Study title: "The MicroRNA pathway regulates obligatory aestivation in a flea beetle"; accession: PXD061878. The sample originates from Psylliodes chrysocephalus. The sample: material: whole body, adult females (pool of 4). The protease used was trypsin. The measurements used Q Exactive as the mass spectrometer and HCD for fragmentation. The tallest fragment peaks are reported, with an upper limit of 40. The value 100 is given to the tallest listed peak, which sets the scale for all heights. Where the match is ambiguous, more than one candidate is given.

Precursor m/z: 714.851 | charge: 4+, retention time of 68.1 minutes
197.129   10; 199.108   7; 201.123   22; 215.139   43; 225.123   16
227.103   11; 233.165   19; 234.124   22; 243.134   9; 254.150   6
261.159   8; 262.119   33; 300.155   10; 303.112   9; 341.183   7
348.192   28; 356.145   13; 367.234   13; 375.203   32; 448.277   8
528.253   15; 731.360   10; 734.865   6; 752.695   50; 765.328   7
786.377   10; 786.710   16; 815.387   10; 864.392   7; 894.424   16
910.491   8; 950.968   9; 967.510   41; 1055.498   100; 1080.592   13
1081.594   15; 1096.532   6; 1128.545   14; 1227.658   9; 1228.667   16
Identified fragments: a_2 (215.139) | b_2-H2O (225.123) | b_2 (243.134) | b_3 (300.155) | y_2 (303.112) | int(DKP) (341.183) | int(PEE) (356.145) | y_12++ (734.865) | y_19+++ (752.695) | y_6 (765.328) | y_20+++ (786.377) | y_20+++ isotope (786.710) | y_21+++ (815.387) | y_7 (864.392) | y_15++ (894.424) | y_16++ (950.968) | y_9-H2O (1096.532) | y_19++ (1128.545)
Suggested sequence: ELGLSTPEELGFDKPELHVESVFHM(+15.99)
Conf.: 0.90
Mods: oxidation on M25
Formula: C128H194N30O42S
Theoretical neutral mass: 2855.3688 Da
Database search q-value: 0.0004
Protein match: Cytochrome c oxidase subunit 5A, mitochondrial (PSYICH_LOCUS12015, A0A9P0GJI6)
Residues: 127-151
Stretches of unproven order: E1-L2, P7-E9, G11-D13, K14-H18, E20-F23, H24-M25